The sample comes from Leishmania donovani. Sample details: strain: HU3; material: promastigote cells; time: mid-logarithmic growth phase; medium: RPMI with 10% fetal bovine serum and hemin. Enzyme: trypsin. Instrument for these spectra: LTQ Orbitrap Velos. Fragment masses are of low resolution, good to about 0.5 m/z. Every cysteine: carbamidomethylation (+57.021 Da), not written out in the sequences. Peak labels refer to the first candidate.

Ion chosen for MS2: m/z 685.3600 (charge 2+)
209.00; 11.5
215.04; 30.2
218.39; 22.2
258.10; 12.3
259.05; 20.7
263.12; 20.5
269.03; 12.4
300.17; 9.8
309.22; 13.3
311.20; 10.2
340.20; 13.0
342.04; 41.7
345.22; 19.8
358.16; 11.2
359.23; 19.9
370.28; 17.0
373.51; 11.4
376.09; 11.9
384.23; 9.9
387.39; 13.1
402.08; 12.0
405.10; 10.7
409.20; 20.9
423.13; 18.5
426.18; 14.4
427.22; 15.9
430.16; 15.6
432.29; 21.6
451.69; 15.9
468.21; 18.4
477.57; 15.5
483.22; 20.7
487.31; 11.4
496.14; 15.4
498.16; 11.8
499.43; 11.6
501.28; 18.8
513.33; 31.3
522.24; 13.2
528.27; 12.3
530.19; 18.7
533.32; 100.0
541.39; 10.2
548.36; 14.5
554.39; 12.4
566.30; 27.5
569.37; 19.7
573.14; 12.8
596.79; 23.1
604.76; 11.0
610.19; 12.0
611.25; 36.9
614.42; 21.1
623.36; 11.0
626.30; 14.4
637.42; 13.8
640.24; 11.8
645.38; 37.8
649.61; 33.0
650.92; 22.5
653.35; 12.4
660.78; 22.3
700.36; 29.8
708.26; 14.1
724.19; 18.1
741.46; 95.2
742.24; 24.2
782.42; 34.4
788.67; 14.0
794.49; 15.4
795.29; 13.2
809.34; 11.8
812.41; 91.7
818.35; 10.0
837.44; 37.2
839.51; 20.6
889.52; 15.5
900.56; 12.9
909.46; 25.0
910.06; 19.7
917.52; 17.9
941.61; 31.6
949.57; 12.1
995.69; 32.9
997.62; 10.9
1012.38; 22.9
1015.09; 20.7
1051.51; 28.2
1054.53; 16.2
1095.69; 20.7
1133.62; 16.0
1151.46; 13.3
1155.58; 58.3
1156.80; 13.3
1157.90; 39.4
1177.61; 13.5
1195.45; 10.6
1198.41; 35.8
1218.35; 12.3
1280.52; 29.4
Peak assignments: 533.32 y5, 741.46 y7, 812.41 y8, 1155.58 y11, 837.44 b8, 611.25 b6-H2O, 941.61 y9, 215.04 b2, 700.36 b7, 1012.38 y10, 1177.61 b12-H2O, 340.20 b3-H2O, 653.35 y6-NH3, 358.16 b3
Proposed peptide: TIE[Methyl]AEAAHGTVTR (prob. 0.90)
Elemental formula: C57H96N18O21; Precursor mass error: +4.2 ppm; Share of listed intensity explained: 28%; Observed mass: 1368.705 Da; Order not shown by the fragments: T1-I2, G9-R13